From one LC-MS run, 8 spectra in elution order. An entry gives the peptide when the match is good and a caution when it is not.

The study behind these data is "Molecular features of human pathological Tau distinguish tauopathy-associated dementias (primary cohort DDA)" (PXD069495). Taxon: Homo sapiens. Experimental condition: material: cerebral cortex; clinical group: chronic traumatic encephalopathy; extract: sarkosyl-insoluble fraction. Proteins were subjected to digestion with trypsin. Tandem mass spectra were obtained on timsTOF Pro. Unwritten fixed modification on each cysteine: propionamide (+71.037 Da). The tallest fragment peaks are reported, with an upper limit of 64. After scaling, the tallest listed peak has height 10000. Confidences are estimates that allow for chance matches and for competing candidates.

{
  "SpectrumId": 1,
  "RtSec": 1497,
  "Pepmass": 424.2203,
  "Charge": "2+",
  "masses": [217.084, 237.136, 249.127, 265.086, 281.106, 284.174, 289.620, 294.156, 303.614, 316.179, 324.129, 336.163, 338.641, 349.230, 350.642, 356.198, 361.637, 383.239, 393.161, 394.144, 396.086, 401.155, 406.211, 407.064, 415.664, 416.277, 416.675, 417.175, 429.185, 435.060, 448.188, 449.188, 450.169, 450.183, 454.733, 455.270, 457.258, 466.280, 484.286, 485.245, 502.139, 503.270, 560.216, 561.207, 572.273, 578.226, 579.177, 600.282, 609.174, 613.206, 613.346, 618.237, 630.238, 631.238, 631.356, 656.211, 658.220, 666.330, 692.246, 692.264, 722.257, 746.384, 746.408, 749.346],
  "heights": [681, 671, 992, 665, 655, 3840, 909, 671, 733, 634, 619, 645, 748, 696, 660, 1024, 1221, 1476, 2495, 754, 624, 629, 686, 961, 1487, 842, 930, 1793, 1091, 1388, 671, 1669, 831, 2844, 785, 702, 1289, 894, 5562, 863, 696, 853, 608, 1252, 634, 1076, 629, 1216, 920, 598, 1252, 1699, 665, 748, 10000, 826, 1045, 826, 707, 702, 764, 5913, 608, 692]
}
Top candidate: TDFTVHK
Assignment confidence: high, 98%
Modified residues: none; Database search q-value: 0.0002; Protein match: Spectrin alpha chain, non-erythrocytic 1 (SPTAN1, Q13813); Termini: one end was not made by the enzyme
Assigned peaks:
y5	631.356
y6	746.384
y4	484.286
y2	284.174
y3	383.239
y5-H2O	613.346
y4-H2O	466.280
b2	217.084
y5 2+	316.179

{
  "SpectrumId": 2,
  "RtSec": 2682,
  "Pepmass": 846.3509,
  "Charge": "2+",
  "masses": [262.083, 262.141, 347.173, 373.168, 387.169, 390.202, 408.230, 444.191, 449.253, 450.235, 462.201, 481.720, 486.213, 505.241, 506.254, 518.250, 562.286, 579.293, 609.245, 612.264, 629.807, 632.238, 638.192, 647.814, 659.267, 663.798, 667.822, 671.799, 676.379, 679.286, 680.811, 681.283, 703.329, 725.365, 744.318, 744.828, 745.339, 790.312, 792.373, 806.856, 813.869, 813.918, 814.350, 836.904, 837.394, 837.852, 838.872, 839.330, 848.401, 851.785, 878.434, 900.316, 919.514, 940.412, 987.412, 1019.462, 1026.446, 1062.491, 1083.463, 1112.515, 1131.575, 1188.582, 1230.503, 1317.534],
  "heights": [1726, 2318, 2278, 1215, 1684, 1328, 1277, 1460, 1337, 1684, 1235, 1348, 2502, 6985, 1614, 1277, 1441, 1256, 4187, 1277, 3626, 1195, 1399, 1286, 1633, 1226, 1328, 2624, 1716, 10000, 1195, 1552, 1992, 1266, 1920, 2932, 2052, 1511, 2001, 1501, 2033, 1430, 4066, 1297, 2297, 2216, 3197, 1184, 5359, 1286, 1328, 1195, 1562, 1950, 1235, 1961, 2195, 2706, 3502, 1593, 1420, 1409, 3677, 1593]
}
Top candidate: GM(+15.99)GLSMGSM(+31.99)ICGWDK
Assignment confidence: low, 60%
Close rivals: GM(+15.99)GLSM(+31.99)GSMICGWDK (very low, 30%)
Protein match: Proteasome subunit beta type-8 (PSMB8, P28062)
Assigned peaks for the first candidate:
y5	679.286
y4	505.241
prec-CH4SO 2+	814.350
y10	1230.503
y2	262.141
y6	792.373
y13 2+	744.318
b3	262.083
y11 2+	659.267
y11	1317.534
b5-H2O	444.191
b5	462.201
b9	900.316

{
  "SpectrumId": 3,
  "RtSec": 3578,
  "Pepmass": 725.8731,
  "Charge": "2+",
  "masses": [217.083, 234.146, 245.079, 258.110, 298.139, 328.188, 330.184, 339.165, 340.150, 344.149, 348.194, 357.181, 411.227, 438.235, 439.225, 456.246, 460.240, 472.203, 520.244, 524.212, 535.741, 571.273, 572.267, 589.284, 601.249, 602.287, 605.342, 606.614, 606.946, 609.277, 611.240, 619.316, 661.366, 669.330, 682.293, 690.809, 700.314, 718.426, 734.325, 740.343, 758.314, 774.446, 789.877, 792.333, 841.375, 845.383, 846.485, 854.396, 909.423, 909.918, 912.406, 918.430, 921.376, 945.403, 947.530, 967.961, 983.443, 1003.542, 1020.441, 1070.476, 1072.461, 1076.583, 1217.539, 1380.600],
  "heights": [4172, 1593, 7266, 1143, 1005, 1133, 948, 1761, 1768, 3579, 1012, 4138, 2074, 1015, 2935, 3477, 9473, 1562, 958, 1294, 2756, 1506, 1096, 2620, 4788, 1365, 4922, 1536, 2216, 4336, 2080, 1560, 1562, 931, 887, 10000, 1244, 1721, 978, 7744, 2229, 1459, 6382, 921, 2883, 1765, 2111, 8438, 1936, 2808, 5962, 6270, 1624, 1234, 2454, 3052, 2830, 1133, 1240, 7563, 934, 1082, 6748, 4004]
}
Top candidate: LSCETQLPVSFR
Assignment confidence: fairly high, 90%
Modified residues: only the fixed ones; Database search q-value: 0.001; Protein match: U5 small nuclear ribonucleoprotein 200 kDa helicase (SNRNP200, O75643); Termini: one end was not made by the enzyme
Assigned peaks:
y5	605.342
y8	947.530
y7	846.485
y6	718.426
y9	1076.583
y11 2+	669.330

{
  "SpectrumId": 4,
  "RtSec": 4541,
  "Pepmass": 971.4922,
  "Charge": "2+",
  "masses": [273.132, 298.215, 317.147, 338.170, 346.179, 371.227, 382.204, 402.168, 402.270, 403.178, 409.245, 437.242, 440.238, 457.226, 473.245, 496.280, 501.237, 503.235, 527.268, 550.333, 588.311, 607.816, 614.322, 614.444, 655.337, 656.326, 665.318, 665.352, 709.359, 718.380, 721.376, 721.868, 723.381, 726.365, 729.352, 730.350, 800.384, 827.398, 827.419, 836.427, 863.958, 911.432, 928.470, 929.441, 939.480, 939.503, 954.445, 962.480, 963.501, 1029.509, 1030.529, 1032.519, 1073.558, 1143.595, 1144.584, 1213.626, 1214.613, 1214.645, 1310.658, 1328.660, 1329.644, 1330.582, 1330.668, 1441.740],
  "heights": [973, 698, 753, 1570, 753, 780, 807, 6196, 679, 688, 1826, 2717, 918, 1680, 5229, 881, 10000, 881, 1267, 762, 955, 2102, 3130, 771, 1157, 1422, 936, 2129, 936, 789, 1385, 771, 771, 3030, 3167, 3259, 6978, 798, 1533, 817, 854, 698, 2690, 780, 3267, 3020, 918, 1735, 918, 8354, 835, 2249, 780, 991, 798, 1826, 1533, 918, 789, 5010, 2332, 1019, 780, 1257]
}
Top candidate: (+27.99)-IMEVIDAITTTAQSHQR
Assignment confidence: fairly high, 90%
Modified residues: formylation on the N-terminus; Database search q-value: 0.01; Protein match: ATP-dependent 6-phosphofructokinase, liver type (PFKL, P17858)
Assigned peaks:
b4	501.237
y9	1029.509
b7	800.384
b3	402.168
a4	473.245
y12	1328.660
b6	729.352
b5	614.322
y6	726.365
y8	928.470
y11	1213.626
prec-H2O 2+	962.480
y7	827.419
y12-NH3 2+	656.326
y13 2+	721.376
y4	527.268
y13	1441.740
y5	655.337
b2	273.132
y3	440.238
y12-H2O	1310.658
y8-NH3	911.432

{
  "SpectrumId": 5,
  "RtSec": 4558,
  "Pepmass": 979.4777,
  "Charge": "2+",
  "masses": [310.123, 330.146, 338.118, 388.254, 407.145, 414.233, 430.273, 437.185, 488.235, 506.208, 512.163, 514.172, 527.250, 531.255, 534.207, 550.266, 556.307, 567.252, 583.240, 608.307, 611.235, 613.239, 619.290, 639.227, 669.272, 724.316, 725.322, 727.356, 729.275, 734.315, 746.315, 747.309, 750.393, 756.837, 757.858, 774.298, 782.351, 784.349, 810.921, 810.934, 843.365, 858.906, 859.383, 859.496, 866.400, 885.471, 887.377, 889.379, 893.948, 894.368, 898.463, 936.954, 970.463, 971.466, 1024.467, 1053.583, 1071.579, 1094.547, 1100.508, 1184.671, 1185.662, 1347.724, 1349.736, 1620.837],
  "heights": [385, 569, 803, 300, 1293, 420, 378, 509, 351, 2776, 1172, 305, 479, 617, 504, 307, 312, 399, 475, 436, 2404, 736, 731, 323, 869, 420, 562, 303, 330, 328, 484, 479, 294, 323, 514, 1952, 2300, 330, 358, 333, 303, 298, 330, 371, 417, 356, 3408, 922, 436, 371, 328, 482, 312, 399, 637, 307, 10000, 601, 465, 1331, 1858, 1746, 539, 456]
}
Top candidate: YCCVYLPDGTASLALAR
Assignment confidence: fairly high, 90%
Modified residues: only the fixed ones; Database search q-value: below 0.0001; Protein match: Regulator of G-protein signaling 14 (RGS14, O43566)
Assigned peaks:
y11	1071.579
b6	887.377
b4	611.235
b5	774.298
y13	1347.724
y12	1184.671
b3	512.163
b2	338.118
int. CVY	437.185
a4	583.240
y15	1620.837
a2	310.123
y4	430.273
y9	859.496
y15 2+	810.921
a6	859.383
prec-H2O 2+	970.463
int. CVYL	550.266
y11-H2O	1053.583

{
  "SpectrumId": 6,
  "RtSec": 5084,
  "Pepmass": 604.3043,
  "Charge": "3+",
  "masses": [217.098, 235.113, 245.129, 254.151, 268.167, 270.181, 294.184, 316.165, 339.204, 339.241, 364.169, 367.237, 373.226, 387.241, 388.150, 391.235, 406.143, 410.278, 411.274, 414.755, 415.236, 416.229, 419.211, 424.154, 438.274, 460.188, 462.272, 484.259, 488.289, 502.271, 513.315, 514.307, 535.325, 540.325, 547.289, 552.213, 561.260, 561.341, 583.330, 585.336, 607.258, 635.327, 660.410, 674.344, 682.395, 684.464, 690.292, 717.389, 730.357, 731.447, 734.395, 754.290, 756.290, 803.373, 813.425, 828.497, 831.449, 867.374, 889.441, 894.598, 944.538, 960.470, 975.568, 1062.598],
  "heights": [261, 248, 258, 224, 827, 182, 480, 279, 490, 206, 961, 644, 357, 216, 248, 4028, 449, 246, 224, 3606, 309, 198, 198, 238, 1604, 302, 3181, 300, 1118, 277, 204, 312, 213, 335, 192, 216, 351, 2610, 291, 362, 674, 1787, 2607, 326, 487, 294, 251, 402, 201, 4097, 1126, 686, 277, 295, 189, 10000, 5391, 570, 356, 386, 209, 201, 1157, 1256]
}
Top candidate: AMQEFM(+15.99)ILPVGAANFR
Assignment confidence: fairly high, 90%
Modified residues: oxidation on M6; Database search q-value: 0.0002; Protein match: Alpha-enolase (ENO1, P06733); Termini: one end was not made by the enzyme
Assigned peaks:
y8	831.449
y6	635.327
y7	734.395
b6	754.290
b5	607.258
b7	867.374
b4	460.188
b7-CH4SO	803.373
b6-CH4SO	690.292
y9	944.538
y8 2+	416.229

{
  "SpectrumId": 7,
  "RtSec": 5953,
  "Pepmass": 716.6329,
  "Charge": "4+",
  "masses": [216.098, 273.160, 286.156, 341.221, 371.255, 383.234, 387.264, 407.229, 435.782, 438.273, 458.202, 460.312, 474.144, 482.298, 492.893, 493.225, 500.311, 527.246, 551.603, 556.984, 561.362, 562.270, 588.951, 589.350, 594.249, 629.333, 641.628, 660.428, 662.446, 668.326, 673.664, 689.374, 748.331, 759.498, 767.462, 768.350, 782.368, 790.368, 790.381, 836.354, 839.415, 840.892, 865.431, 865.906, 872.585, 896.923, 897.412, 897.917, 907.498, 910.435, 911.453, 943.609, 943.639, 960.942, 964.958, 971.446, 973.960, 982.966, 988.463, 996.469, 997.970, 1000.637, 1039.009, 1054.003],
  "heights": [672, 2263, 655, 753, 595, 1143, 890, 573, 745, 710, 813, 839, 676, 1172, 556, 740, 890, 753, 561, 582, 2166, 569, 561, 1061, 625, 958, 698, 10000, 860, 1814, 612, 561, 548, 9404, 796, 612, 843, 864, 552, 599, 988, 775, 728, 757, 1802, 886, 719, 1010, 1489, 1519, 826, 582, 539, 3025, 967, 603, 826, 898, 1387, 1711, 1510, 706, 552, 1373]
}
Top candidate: (+27.99)-LFLNEDDKPHNPMVNAGAIVVTSLIK
Assignment confidence: very low, 30%
Assigned peaks:
y6	660.428
y7	759.498
b17 2+	960.942
y5	561.362
y8	872.585
b18 2+	996.469
b15 2+	896.923
b13 2+	790.368
y4	460.312
int. GAIV	341.221
b13 3+	527.246
y10	1000.637
int. NEDD	474.144
y9	943.609

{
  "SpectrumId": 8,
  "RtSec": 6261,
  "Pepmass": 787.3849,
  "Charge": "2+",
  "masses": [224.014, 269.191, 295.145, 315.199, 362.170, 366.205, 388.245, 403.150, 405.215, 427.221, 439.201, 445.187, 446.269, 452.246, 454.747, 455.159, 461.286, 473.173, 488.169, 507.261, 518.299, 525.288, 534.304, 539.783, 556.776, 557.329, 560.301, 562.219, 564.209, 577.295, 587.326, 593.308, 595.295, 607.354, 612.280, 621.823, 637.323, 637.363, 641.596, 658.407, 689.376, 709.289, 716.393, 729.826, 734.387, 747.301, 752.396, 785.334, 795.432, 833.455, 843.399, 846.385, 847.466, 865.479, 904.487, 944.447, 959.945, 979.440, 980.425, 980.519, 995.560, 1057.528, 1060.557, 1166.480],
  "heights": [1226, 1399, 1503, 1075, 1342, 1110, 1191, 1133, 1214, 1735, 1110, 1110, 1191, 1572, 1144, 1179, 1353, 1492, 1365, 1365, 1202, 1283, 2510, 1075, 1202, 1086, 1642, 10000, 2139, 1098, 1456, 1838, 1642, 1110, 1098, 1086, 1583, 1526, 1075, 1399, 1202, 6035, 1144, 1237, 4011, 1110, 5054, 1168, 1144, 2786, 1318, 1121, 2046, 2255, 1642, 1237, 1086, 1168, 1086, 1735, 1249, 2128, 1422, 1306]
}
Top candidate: SIFSGFLLFPDMEA
Assignment confidence: low, 60%
Assigned peaks:
y5	562.219
y6	709.289
b7	752.396
b7-H2O	734.387
b8	865.479
b8-H2O	847.466
int. PDME	473.173
int. IFSG	405.215
int. FSGF	439.201